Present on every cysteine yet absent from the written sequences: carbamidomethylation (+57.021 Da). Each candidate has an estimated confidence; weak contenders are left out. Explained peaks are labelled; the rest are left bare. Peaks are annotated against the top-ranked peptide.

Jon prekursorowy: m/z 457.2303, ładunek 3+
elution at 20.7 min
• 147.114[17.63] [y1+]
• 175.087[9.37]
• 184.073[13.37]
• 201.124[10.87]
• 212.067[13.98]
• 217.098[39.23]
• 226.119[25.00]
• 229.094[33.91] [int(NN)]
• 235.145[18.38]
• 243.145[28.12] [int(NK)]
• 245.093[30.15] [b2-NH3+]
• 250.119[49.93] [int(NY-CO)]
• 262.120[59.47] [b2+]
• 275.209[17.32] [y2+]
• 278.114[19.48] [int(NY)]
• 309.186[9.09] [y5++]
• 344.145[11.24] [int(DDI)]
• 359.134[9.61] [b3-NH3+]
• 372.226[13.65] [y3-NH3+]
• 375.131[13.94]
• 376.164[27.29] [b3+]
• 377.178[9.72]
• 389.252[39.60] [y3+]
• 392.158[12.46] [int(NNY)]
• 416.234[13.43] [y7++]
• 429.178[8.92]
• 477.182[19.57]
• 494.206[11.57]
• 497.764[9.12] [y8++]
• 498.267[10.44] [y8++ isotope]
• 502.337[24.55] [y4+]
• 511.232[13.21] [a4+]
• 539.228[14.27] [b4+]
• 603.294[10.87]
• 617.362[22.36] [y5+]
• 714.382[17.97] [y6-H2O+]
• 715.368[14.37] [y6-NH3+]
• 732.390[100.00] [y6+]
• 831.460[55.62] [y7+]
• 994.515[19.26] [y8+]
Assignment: FNNYVDDINKK
Certainty: 99%
Elemental formula: C61H92N16O20
Calculated mass: 1368.6674 Da
Explained intensity: 77%
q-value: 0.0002
Precursor neutral mass: 1368.669 Da

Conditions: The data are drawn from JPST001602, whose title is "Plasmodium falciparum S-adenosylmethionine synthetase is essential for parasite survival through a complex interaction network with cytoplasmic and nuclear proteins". Experimental condition: organism: Plasmodium falciparum; strain: NF54; extract: streptavidin pull-down of biotinylated proteins; method: nanoLC-MS/MS Orbitrap Exploris 480 DDA positive mode. Peptides were generated by digestion with trypsin. Ions fragmented via HCD.